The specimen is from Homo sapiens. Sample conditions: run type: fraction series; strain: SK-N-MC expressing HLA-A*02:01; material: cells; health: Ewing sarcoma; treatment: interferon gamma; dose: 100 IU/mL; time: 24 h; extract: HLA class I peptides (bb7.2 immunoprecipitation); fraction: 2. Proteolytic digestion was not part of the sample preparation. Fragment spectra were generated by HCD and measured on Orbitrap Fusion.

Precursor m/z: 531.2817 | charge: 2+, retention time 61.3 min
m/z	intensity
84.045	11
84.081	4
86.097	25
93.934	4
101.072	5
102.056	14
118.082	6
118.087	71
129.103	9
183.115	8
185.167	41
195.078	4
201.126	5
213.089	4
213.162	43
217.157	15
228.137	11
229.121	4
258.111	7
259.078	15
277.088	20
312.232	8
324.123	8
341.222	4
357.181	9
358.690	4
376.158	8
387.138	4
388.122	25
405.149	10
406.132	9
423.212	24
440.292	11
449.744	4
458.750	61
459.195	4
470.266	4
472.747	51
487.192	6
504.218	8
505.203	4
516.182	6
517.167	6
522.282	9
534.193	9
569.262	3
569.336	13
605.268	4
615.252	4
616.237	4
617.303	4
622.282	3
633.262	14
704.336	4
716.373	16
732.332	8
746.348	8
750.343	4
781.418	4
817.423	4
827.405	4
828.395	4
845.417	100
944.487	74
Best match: VLVQEM(ox)EVV
Confidence: 0.99
Calculated monoisotopic mass: 1060.5474 Da
Precursor error: +1.3 ppm
Bonds covered: 7 of 8
Source protein: Cell division cycle 5-like protein (CDC5L, Q99459)
Organism: Homo sapiens
Measured neutral mass: 1060.549 Da
Order not shown by the fragments: V1-L2
Fragment assignments: immonium E-H2O at 84.045 | immonium L/I at 86.097 | immonium Q at 101.072 | immonium E at 102.056 | y1 at 118.087 | a2 at 185.167 | int EV-CO at 201.126 | b2 at 213.162 | y2 at 217.157 | int VQ at 228.137 | int EV at 229.121 | int QE at 258.111 | int EM(ox)-H2O at 259.078 | int EM(ox) at 277.088 | b3 at 312.232 | int LVQ at 341.222 | int VQE at 357.181 | int M(ox)EV at 376.158 | int QEM(ox)-H2O at 387.138 | int EM(ox)E-H2O at 388.122 | int QEM(ox) at 405.149 | int EM(ox)E at 406.132 | b4 at 440.292 | int LVQE at 470.266 | int VQEM(ox) at 504.218 | int EM(ox)EV at 505.203 | prec-H2O^2 at 522.282 | int QEM(ox)E at 534.193 | b5 at 569.336 | y5 at 622.282 | b6 at 716.373 | y6-H2O at 732.332 | y6 at 750.343 | b7-CH4SO at 781.418 | a7 at 817.423 | b7-H2O at 827.405 | b7-NH3 at 828.395 | b7 at 845.417 | b8 at 944.487